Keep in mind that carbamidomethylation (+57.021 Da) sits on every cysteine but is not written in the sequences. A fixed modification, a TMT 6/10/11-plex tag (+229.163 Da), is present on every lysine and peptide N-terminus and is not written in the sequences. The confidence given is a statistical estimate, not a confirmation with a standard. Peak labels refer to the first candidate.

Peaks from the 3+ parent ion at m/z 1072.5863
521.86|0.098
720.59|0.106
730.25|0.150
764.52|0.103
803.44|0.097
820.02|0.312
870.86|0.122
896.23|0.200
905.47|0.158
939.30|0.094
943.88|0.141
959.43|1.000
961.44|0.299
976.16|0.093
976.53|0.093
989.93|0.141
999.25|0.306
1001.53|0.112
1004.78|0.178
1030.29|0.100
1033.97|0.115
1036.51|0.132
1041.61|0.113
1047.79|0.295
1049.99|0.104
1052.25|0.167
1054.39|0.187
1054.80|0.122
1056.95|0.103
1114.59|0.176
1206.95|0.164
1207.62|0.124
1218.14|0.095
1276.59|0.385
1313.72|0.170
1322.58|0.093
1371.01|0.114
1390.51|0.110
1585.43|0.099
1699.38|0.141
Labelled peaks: 803.44 y7, 1276.59 y12, 939.30 y18++, 1041.61 b5, 720.59 b9++, 820.02 b11++, 870.86 b12++, 999.25 b15++, 1056.95 b16++, 1206.95 b19++, 1047.79 b16-H2O++, 905.47 b13-NH3++ or b13-H2O++, 1114.59 b17++ or a6
Proposed peptides:
#1 KLPEDTPVTAQTSIGDN[Deamidated]GEIVESTVR (70%)
#2 KLPEDTPVTAQTSIGDNGEIVESTVR at M+1 (10%)
#3 anything else (20%)
Either deamidation, or the instrument picked a heavier isotope.

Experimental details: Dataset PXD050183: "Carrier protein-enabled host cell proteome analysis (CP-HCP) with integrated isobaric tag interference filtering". Sampled organism(s): Escherichia coli. Sample details: strain: DH5-alpha; material: cell lysate digest; medium: LB broth. The peptides come from proteins digested with trypsin. Instrument: Orbitrap Fusion (fragmentation by CID). Expect fragment mass errors of up to 0.5 m/z.